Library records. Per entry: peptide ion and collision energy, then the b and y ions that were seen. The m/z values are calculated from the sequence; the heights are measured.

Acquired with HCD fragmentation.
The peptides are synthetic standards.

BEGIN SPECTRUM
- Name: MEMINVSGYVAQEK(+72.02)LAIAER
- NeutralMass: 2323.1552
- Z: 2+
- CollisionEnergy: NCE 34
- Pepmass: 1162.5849
│ m/z │ height │ Ion │
│ 175.119 │ 69 │ y1 │
│ 261.090 │ 100 │ b2 │
│ 304.162 │ 5 │ y2 │
│ 375.199 │ 41 │ y3 │
│ 392.131 │ 49 │ b3 │
│ 488.283 │ 7 │ y4 │
│ 505.215 │ 9 │ b4 │
│ 559.320 │ 24 │ y5 │
│ 672.404 │ 13 │ y6 │
│ 718.326 │ 7 │ b6 │
│ 872.520 │ 22 │ y7 │
│ 1001.563 │ 16 │ y8 │
│ 1129.621 │ 20 │ y9 │
│ 1200.658 │ 60 │ y10 │
│ 1299.727 │ 39 │ y11 │
│ 1462.790 │ 12 │ y12 │
│ 1519.812 │ 42 │ y13 │
│ 1606.844 │ 89 │ y14 │
│ 1705.912 │ 12 │ y15 │
│ 1819.955 │ 18 │ y16 │
END SPECTRUM

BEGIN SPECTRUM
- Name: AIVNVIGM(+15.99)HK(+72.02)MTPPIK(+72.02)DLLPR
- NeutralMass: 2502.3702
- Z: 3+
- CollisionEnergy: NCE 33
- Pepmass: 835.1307
│ m/z │ height │ Ion │
│ 175.119 │ 18 │ y1 │
│ 185.128 │ 67 │ b2 │
│ 272.172 │ 20 │ y2 │
│ 284.197 │ 23 │ b3 │
│ 385.256 │ 7 │ y3 │
│ 398.240 │ 23 │ b4 │
│ 476.258 │ 10 │ b9²⁺ │
│ 497.308 │ 12 │ b5 │
│ 498.340 │ 29 │ y4 │
│ 512.313 │ 52 │ y8²⁺ │
│ 560.840 │ 51 │ y9²⁺ │
│ 610.392 │ 4 │ b6 │
│ 613.367 │ 14 │ y5 │
│ 813.483 │ 17 │ y6 │
│ 926.567 │ 5 │ y7 │
│ 947.500 │ 19 │ y15²⁺ │
│ 951.508 │ 7 │ b9 │
│ 1004.042 │ 22 │ y16²⁺ │
│ 1023.620 │ 32 │ y8 │
│ 1053.576 │ 11 │ y17²⁺ │
│ 1110.598 │ 17 │ y18²⁺ │
│ 1120.672 │ 100 │ y9 │
│ 1151.624 │ 7 │ b10 │
│ 1160.132 │ 16 │ y19²⁺ │
│ 1221.720 │ 24 │ y10 │
│ 1552.877 │ 5 │ y12 │
END SPECTRUM

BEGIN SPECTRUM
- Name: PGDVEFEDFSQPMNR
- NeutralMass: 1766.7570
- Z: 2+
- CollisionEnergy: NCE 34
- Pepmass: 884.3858
│ m/z │ height │ Ion │
│ 155.081 │ 9 │ b2 │
│ 175.119 │ 19 │ y1 │
│ 270.108 │ 100 │ b3 │
│ 289.162 │ 5 │ y2 │
│ 369.177 │ 24 │ b4 │
│ 420.202 │ 3 │ y3 │
│ 498.219 │ 21 │ b5 │
│ 517.255 │ 52 │ y4 │
│ 645.314 │ 7 │ y5 │
│ 732.346 │ 20 │ y6 │
│ 774.330 │ 5 │ b7 │
│ 879.414 │ 44 │ y7 │
│ 889.357 │ 7 │ b8 │
│ 994.441 │ 33 │ y8 │
│ 1036.426 │ 1 │ b9 │
│ 1123.458 │ 37 │ b10 │
│ 1123.484 │ 37 │ y9 │
│ 1251.516 │ 1 │ b11 │
│ 1270.552 │ 52 │ y10 │
│ 1399.595 │ 37 │ y11 │
│ 1498.663 │ 8 │ y12 │
│ 1613.690 │ 4 │ y13 │
│ 1670.712 │ 8 │ y14 │
END SPECTRUM

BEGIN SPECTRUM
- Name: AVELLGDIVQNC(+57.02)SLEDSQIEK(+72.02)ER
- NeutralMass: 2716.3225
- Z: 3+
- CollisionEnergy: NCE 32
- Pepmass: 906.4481
│ m/z │ height │ Ion │
│ 171.113 │ 72 │ b2 │
│ 175.119 │ 49 │ y1 │
│ 300.155 │ 100 │ b3 │
│ 304.162 │ 18 │ y2 │
│ 373.706 │ 1 │ y5²⁺ │
│ 413.239 │ 69 │ b4 │
│ 504.278 │ 49 │ y3 │
│ 526.324 │ 27 │ b5 │
│ 538.765 │ 2 │ y8²⁺ │
│ 583.345 │ 6 │ b6 │
│ 633.320 │ 86 │ y4 │
│ 659.828 │ 1 │ y10²⁺ │
│ 698.372 │ 33 │ b7 │
│ 746.404 │ 73 │ y5 │
│ 811.456 │ 20 │ b8 │
│ 874.463 │ 24 │ y6 │
│ 910.524 │ 10 │ b9 │
│ 961.495 │ 40 │ y7 │
│ 1038.583 │ 1 │ b10 │
│ 1068.000 │ 2 │ y17²⁺ │
│ 1076.522 │ 53 │ y8 │
│ 1152.626 │ 1 │ b11 │
│ 1153.052 │ 2 │ y19²⁺ │
│ 1205.564 │ 60 │ y9 │
│ 1318.649 │ 28 │ y10 │
│ 1405.681 │ 11 │ y11 │
END SPECTRUM

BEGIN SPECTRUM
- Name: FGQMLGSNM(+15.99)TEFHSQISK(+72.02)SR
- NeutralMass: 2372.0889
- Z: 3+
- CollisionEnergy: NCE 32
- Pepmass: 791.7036
│ m/z │ height │ Ion │
│ 175.119 │ 71 │ y1 │
│ 205.097 │ 23 │ b2 │
│ 262.151 │ 18 │ y2 │
│ 333.156 │ 91 │ b3 │
│ 462.267 │ 7 │ y3 │
│ 464.196 │ 14 │ b4 │
│ 507.770 │ 19 │ y8²⁺ │
│ 549.299 │ 34 │ y4 │
│ 577.280 │ 5 │ b5 │
│ 581.304 │ 5 │ y9²⁺ │
│ 696.349 │ 20 │ y11²⁺ │
│ 721.334 │ 5 │ b7 │
│ 769.867 │ 20 │ y12²⁺ │
│ 790.442 │ 19 │ y6 │
│ 826.888 │ 9 │ y13²⁺ │
│ 870.404 │ 54 │ y14²⁺ │
│ 877.474 │ 36 │ y7 │
│ 898.915 │ 100 │ y15²⁺ │
│ 955.457 │ 21 │ y16²⁺ │
│ 1014.533 │ 24 │ y8 │
│ 1020.977 │ 4 │ y17²⁺ │
│ 1161.601 │ 23 │ y9 │
│ 1290.644 │ 20 │ y10 │
END SPECTRUM

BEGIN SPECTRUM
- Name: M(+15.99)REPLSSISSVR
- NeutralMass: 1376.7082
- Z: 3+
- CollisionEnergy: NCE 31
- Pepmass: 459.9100
│ m/z │ height │ Ion │
│ 175.119 │ 100 │ y1 │
│ 224.629 │ 1 │ y4²⁺ │
│ 265.623 │ 6 │ b4²⁺ │
│ 274.187 │ 3 │ y2 │
│ 281.171 │ 3 │ y5²⁺ │
│ 361.219 │ 9 │ y3 │
│ 365.681 │ 4 │ b6²⁺ │
│ 409.197 │ 3 │ b7²⁺ │
│ 433.186 │ 17 │ b3 │
│ 448.251 │ 59 │ y4 │
│ 509.255 │ 1 │ b9²⁺ │
│ 530.239 │ 11 │ b4 │
│ 561.336 │ 18 │ y5 │
│ 643.323 │ 9 │ b5 │
│ 648.367 │ 15 │ y6 │
│ 730.355 │ 3 │ b6 │
│ 735.400 │ 17 │ y7 │
│ 817.387 │ 12 │ b7 │
│ 848.484 │ 1 │ y8 │
END SPECTRUM

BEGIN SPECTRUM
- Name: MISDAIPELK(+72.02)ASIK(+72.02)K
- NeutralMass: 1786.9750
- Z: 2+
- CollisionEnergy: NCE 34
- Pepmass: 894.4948
│ m/z │ height │ Ion │
│ 147.113 │ 11 │ y1 │
│ 245.132 │ 15 │ b2 │
│ 332.164 │ 6 │ b3 │
│ 347.229 │ 18 │ y2 │
│ 447.191 │ 8 │ b4 │
│ 460.313 │ 4 │ y3 │
│ 518.228 │ 21 │ b5 │
│ 547.345 │ 14 │ y4 │
│ 579.342 │ 5 │ y9²⁺ │
│ 618.382 │ 17 │ y5 │
│ 818.498 │ 9 │ y6 │
│ 931.582 │ 8 │ y7 │
│ 1060.625 │ 3 │ y8 │
│ 1157.678 │ 100 │ y9 │
│ 1270.762 │ 6 │ y10 │
│ 1328.677 │ 3 │ b12 │
│ 1543.858 │ 4 │ y13 │
END SPECTRUM